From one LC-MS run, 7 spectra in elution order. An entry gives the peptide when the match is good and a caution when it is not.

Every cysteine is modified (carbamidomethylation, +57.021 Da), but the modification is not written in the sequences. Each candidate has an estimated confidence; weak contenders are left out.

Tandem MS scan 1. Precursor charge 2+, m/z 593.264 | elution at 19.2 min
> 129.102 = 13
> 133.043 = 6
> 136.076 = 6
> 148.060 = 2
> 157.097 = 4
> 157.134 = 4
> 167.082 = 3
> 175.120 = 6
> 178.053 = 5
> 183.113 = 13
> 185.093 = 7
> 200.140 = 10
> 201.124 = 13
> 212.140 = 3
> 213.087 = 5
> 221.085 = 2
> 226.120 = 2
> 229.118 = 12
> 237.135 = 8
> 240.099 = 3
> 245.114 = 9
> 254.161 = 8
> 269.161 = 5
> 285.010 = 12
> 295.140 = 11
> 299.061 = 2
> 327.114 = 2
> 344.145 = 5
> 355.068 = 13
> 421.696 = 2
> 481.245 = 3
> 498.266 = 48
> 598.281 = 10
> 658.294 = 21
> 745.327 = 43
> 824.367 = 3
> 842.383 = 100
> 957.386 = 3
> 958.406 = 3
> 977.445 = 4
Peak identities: 133.043 (imm(C(cam))); 148.060 (y1+); 157.097 (int(PS-CO)); 167.082 (int(PS-H2O)); 185.093 (int(PS)); 201.124 (a2+); 213.087 (int(DP)); 229.118 (b2+); 245.114 (y2+); 254.161 (int(PR)); 344.145 (b3+); 421.696 (y7++); 481.245 (y4-NH3+); 498.266 (y4+); 658.294 (y5+); 745.327 (y6+); 824.367 (y7-H2O+); 842.383 (y7+)
ID: LDDPSCPRPE, confident, 99%

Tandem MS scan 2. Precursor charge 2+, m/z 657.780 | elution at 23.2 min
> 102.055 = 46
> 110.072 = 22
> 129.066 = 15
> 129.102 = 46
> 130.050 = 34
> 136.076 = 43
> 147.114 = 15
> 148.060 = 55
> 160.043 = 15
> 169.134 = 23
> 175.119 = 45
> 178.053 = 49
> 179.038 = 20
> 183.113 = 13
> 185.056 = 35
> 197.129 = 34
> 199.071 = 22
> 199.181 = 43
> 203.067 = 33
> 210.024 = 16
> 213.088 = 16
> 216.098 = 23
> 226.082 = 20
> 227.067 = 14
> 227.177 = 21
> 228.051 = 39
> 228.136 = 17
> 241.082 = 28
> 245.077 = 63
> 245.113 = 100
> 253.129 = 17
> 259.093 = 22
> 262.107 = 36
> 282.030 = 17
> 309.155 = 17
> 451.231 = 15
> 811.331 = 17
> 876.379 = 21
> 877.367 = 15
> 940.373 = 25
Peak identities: 102.055 (imm(E)); 130.050 (y1-H2O+); 136.076 (imm(Y)); 148.060 (y1+); 245.077 (y2-NH3+); 262.107 (y2+); 811.331 (b6+); 876.379 (b7-CH4SO+); 940.373 (b7+)
ID: KNM[Oxidation]YEEEINE, fairly confident, 85%

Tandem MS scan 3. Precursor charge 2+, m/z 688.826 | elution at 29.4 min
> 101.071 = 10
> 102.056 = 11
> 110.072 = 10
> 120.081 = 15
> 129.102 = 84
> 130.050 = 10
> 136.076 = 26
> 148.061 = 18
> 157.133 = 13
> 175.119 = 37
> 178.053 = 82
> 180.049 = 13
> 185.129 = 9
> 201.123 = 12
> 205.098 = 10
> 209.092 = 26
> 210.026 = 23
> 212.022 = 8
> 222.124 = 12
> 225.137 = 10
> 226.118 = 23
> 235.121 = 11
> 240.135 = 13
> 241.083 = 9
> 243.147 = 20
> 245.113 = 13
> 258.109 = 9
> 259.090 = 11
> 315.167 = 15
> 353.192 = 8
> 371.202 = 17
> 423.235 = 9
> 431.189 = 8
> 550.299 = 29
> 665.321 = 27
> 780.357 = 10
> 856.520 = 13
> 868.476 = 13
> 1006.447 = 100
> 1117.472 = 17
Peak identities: 101.071 (imm(Q)); 102.056 (imm(E)); 120.081 (imm(F)); 175.119 (y1+); 225.137 (b2-H2O+); 226.118 (b2-NH3+); 243.147 (b2+); 353.192 (b3-H2O+); 371.202 (b3+); 550.299 (y4+); 665.321 (y5+); 780.357 (y6+); 1006.447 (y8+); 1117.472 (y9-NH3+)
ID: NKQPEDDLFDR, confident, 99%

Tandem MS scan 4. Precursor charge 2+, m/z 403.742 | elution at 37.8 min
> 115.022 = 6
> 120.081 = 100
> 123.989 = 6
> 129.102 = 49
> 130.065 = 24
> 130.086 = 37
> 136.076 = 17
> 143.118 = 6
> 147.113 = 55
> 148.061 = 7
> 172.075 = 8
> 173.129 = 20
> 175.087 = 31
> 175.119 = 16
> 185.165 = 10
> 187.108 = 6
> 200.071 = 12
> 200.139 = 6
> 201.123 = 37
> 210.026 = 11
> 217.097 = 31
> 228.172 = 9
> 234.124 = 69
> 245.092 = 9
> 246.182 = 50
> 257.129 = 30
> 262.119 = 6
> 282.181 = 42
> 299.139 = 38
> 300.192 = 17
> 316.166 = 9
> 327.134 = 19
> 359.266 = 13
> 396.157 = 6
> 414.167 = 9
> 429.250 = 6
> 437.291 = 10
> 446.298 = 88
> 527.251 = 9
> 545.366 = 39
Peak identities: 120.081 (imm(F)); 129.102 (y1-H2O+); 130.086 (y1-NH3+); 147.113 (y1+); 173.129 (int(SL-CO)); 187.108 (int(VS)); 201.123 (int(SL)); 228.172 (y2-H2O+); 234.124 (a2+); 245.092 (b2-NH3+); 246.182 (y2+); 262.119 (b2+); 282.181 (int(VSL-H2O)); 300.192 (int(VSL)); 359.266 (y3+); 446.298 (y4+); 545.366 (y5+)
ID: NFVSLVK, confident, 99%

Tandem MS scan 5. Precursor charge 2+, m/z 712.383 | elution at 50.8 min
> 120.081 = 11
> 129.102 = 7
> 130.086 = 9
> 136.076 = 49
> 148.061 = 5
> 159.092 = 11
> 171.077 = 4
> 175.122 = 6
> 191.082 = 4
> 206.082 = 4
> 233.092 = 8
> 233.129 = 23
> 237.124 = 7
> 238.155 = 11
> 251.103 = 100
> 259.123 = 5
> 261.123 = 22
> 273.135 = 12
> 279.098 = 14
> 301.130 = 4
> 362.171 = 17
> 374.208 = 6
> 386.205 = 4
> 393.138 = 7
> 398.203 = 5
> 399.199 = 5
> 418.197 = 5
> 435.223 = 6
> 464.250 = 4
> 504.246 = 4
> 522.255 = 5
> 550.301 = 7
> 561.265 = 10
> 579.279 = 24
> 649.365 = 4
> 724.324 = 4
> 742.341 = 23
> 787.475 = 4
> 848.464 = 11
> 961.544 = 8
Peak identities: 120.081 (imm(F)); 129.102 (y1-H2O+); 130.086 (y1-NH3+); 136.076 (imm(Y)); 362.171 (int(TPY)); 374.208 (int(PYI)); 386.205 (y3-NH3+); 550.301 (y4+); 649.365 (y5+); 848.464 (y7+); 961.544 (y8+)
ID: TTPYIAQVFQQK, fairly confident, 85%

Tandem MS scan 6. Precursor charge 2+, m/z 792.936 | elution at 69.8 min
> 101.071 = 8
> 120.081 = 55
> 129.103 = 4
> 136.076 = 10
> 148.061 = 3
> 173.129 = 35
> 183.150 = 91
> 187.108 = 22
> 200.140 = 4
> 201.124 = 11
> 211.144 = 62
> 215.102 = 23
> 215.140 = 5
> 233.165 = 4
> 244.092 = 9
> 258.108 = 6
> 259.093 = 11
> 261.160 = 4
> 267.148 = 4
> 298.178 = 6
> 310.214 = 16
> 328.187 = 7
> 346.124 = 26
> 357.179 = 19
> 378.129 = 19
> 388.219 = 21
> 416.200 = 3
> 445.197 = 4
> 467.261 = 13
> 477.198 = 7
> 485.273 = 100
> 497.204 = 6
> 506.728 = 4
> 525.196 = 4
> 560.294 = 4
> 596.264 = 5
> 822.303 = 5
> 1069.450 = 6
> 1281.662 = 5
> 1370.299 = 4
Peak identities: 120.081 (imm(F)); 129.103 (y1-H2O+); 187.108 (a2+); 215.102 (b2+); 328.187 (b3+); 388.219 (y4+); 467.261 (y5-H2O+); 485.273 (y5+)
ID: DVLFGNLDLLPPSGK, tentative, 60%

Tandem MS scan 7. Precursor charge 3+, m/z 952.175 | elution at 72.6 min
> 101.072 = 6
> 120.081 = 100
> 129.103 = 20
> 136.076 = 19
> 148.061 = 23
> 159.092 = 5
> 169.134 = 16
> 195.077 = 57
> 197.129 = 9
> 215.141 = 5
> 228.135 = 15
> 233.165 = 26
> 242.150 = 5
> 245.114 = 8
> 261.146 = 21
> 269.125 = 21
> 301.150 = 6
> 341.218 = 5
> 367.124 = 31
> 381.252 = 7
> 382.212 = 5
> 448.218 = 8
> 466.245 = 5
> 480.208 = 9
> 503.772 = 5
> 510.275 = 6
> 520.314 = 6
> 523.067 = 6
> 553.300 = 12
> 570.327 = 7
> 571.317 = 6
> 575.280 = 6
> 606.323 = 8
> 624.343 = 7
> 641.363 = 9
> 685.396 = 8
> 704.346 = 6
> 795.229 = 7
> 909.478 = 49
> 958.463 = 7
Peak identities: 101.072 (imm(Q)); 120.081 (imm(F)); 148.061 (y1+); 169.134 (int(PV-CO)); 197.129 (int(PV)); 215.141 (int(LT)); 228.135 (b3+); 242.150 (int(QI)); 261.146 (y2+); 269.125 (int(PGN)); 301.150 (int(TQA)); 341.218 (b4+); 381.252 (int(PVLA)); 553.300 (b6-NH3+); 570.327 (b6+); 624.343 (b7-NH3+); 641.363 (b7+); 909.478 (b10+)
ID: LGGLTQAPGNPVLAVQINQDKNFAFLE, fairly confident, 90%

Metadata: The sample under study is from Mus musculus. Proteins were cut into peptides with trypsin. Spectra from Q Exactive HF.